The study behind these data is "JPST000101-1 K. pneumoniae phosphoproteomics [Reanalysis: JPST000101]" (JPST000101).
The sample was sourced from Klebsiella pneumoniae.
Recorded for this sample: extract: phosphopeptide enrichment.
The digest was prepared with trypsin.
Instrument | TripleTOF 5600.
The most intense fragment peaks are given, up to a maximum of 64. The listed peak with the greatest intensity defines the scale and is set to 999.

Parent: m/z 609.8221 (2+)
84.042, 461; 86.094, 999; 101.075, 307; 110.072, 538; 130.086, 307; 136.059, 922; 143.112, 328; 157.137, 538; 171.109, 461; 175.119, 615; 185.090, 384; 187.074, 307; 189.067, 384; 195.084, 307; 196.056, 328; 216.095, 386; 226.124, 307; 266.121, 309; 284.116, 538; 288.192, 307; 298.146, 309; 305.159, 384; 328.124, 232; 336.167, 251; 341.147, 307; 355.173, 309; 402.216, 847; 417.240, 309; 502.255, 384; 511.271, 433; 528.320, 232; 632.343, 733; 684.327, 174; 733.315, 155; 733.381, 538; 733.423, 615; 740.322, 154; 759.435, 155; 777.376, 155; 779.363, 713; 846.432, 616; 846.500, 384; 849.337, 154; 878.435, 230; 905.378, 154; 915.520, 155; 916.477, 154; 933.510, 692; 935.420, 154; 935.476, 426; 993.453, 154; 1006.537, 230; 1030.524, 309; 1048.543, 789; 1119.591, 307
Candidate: VADSITSQLER
Certainty: 99%
Molecular formula: C50H87N15O20; Calculated mass: 1217.6252 Da; Mass error: +3.7 ppm; Cleavages seen: 6 of 10; Source protein: Small ribosomal subunit protein uS3 (rpsC, A6TEW6); Cleavage: one end was not made by the enzyme
Peak labels:
y1 175.119
y3 417.240
y5 632.343
y6 733.381
y8 933.510
y9 1048.543
b2 171.109
y8-NH3 916.477
y9-H2O 1030.524
immonium L/I 86.094